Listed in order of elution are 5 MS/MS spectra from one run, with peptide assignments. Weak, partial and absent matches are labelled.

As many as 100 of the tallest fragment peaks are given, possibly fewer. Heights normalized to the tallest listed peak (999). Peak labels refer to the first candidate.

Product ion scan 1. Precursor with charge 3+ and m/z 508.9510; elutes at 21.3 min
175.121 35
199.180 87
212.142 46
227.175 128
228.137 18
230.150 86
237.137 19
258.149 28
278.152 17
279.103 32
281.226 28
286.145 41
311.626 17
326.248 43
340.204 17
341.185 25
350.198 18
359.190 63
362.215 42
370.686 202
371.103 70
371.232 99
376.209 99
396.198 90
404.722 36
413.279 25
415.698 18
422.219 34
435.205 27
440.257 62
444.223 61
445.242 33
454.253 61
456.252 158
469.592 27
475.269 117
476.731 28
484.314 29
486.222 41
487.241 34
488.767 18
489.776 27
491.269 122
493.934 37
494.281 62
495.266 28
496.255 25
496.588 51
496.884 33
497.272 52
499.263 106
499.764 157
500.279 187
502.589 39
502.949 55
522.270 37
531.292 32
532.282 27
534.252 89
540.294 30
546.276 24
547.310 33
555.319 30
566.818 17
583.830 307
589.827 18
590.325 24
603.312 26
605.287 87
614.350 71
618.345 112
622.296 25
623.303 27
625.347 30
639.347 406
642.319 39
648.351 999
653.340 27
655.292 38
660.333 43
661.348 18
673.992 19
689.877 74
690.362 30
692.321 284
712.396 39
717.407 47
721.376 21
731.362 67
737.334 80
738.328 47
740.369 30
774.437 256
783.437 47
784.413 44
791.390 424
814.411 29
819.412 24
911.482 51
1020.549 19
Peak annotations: b2-H2O 212.142 | b2 230.150 | b5^2 258.149 | b3-H2O 341.185 | b3 359.190 | b7^2 376.209 | b8^2 404.722 | b9-H2O^2 445.242 | b9^2 454.253 | y9^2 456.252 | y14^3 475.269 | b10^2 489.776 | b5-H2O 497.272 | precursor-H2O^3 502.949 | b11-H2O^2 531.292 | b11^2 540.294 | y5 547.310 | y11^2 555.319 | y12^2 583.830 | b12^2 589.827 | b12^2+i 590.325 | b6 614.350 | y6 618.345 | b13^2 625.347 | y13-H2O^2 639.347 | y13^2 648.351 | b14^2 689.877 | y14^2 712.396 | y7 717.407 | y8 774.437 | b8-NH3 791.390 | y9 911.482
Sequences that fit:
1. TKEGVVHGVATVAEK: high
Elemental formula: C66H113N19O22
Calculated monoisotopic mass: 1523.8308 Da
Cleavages seen: 14 of 14
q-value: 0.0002
Precursor neutral mass: 1523.831 Da

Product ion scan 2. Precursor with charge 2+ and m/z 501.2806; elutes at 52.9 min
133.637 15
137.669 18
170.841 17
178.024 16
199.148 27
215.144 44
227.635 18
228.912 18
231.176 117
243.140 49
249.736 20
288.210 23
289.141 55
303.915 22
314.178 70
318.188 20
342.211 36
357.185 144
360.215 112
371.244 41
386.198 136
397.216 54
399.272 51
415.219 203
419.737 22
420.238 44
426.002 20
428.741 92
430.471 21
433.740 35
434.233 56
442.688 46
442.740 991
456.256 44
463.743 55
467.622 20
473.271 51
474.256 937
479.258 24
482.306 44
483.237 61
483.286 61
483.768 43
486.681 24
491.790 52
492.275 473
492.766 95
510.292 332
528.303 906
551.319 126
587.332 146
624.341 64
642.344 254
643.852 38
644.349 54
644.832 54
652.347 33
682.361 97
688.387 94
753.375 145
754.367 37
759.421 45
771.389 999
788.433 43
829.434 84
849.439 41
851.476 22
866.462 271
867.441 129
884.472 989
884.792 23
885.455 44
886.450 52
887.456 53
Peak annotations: y3 360.215 | b4 415.219 | y4 474.256 | precursor-H2O^2 492.275 | precursor-NH3^2 492.766 | b5-H2O 510.292 | b5 528.303 | b6-H2O 624.341 | b6 642.344 | y6 688.387 | b7-H2O 753.375 | b7-NH3 754.367 | y7 759.421 | b7 771.389 | b8-H2O 866.462 | b8-NH3 867.441 | b8 884.472
Sequences that fit:
1. LEATINELV: high
Elemental formula: C44H76N10O16
Calculated monoisotopic mass: 1000.5441 Da
Cleavages seen: 7 of 8
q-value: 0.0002
Precursor neutral mass: 1000.547 Da

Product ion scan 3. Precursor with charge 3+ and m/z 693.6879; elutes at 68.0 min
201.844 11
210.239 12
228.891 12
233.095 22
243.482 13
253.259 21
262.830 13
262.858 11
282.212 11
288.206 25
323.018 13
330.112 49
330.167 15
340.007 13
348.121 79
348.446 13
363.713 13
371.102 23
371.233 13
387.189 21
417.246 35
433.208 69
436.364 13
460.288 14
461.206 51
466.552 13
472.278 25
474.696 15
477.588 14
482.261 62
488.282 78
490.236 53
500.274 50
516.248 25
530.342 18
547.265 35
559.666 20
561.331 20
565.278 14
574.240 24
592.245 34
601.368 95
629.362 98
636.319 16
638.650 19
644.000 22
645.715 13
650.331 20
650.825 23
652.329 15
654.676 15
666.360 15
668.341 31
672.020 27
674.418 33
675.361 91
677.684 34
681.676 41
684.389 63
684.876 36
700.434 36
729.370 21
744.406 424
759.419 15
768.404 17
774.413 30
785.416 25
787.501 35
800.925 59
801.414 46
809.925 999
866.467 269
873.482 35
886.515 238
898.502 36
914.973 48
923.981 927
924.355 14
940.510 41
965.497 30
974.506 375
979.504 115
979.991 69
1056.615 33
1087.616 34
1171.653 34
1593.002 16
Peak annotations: b2 233.095 | b3-H2O 330.112 | int TDI 330.167 | b3 348.121 | a4 433.208 | b4 461.206 | y4 530.342 | b5-H2O 574.240 | b5 592.245 | y11^2 629.362 | y12-H2O^2 684.876 | y13^2 744.406 | y6 774.413 | y14-H2O^2 800.925 | y14-NH3^2 801.414 | y14^2 809.925 | y15^2 866.467 | y7 873.482 | y16-H2O^2 914.973 | y16^2 923.981 | y17-H2O^2 965.497 | y17^2 974.506 | y9 1087.616
Sequences that fit:
1. MTDIMTEGITIVEDINKR: high
Elemental formula: C87H151N23O31S2
Calculated monoisotopic mass: 2078.0388 Da
Cleavages seen: 10 of 17
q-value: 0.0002
Precursor neutral mass: 2078.042 Da

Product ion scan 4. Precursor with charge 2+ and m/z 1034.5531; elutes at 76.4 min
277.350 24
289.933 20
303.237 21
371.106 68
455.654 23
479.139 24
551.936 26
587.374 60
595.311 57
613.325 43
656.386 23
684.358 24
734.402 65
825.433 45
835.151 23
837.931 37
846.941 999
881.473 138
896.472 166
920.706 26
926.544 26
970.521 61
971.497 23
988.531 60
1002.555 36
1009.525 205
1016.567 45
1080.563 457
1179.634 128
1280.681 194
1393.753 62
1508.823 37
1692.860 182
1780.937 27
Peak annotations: y4 587.374 | y5 734.402 | y14-H2O^2 837.931 | y14^2 846.941 | y6 881.473 | y15^2 896.472 | b9-H2O 970.521 | b9 988.531 | precursor-CH4SO^2 1002.555 | y7 1009.525 | y8-CH4SO 1016.567 | y8 1080.563 | y9 1179.634 | y10 1280.681 | y11 1393.753 | y14 1692.860
Sequences that fit:
1. YLVPSDITVAQFM(+15.99)WIIR: high
Elemental formula: C98H150N22O25S
Calculated monoisotopic mass: 2067.0863 Da
Cleavages seen: 10 of 16
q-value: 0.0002
Precursor neutral mass: 2067.092 Da

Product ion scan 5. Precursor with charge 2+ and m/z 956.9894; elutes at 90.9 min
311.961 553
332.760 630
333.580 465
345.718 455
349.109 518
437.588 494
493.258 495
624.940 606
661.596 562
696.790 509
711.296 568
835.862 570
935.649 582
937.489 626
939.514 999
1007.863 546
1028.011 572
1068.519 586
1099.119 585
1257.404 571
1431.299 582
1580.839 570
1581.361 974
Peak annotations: no assignments
Sequences that fit: none found
Precursor neutral mass: 1911.964 Da

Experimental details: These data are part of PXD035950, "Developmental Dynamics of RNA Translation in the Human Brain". Sample source (organism): Homo sapiens. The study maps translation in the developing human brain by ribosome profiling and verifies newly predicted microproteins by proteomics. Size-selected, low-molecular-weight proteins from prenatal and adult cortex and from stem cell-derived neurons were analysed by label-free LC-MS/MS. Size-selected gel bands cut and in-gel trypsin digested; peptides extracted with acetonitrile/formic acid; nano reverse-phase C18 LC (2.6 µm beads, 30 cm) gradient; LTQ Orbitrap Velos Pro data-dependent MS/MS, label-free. Sample conditions: material: cerebral cortex; time: adult. Digestion protease: trypsin. The instrument was LTQ Orbitrap Velos, and the fragmentation method was CID.